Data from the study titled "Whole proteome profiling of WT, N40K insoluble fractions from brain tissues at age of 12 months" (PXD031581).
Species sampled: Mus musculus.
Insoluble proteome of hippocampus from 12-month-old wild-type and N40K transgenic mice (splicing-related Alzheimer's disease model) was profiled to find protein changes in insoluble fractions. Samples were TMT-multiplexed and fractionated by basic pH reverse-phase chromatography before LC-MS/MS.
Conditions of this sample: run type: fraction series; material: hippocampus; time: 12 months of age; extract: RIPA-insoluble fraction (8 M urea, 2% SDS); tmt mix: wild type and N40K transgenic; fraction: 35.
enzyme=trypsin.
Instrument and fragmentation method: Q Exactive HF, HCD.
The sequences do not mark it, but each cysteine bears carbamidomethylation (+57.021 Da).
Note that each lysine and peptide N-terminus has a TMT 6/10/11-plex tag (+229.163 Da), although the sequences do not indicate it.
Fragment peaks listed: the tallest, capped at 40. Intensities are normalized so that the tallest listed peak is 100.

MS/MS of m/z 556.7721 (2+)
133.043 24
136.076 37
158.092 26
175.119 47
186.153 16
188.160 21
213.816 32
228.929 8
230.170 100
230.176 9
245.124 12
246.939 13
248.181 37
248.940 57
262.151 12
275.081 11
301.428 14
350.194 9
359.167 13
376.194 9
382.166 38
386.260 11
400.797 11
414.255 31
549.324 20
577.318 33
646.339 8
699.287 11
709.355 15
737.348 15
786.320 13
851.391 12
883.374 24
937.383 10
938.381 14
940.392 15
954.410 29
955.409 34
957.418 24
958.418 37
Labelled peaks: 230.17 tag ion | 175.12 y1+ | 136.08 imm. Y | 577.32 b3+ | 414.26 b2+ | 158.09 y1-NH3+ | 133.04 imm. C(cam) | 549.32 a3+ | 737.35 b4+ | 709.36 a4+ | 786.32 y6+ | 359.17 y3-NH3+ | 262.15 y2+ | 851.39 b5+ | 245.12 y2-NH3+ | 699.29 y5+ | 386.26 a2+ | 376.19 y3+
Matches:
1. PSYCNSR (99%)
Calculated monoisotopic mass: 1111.5283 Da; Precursor error: +1.2 ppm; Explained intensity: 48%; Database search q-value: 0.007; Source protein: Prolow-density lipoprotein receptor-related protein 1 (Lrp1, Q91ZX7); Organism: Mus musculus; Residues whose order the peaks leave open: none